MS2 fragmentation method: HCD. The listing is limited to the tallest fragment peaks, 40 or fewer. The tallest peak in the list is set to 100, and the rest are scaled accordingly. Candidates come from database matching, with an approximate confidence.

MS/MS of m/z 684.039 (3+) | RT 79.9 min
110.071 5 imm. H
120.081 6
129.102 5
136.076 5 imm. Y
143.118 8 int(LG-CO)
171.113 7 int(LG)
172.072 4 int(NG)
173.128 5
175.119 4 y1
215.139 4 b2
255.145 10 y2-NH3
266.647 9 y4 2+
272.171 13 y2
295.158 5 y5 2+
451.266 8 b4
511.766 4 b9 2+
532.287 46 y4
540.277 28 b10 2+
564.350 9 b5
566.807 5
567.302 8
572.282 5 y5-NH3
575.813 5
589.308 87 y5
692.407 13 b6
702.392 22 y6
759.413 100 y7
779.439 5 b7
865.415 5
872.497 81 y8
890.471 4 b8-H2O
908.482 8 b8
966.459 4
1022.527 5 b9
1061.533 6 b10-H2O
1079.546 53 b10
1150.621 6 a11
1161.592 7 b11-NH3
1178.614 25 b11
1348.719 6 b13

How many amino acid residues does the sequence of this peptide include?
Length: 19 residues.

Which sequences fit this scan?
ITVHLQSENGVLGLGPYPR (confident)

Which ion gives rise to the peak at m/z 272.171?
At m/z 272.171 the ion is y2, which denotes the last 2 residues (PR), charge 1+.

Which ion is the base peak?
The ion y7 accounts for m/z 759.413: the last 7 residues (GLGPYPR), charge 1+.

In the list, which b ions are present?
b2, b4, b5, b6, b7, b8, b9, b10, b11 and b13.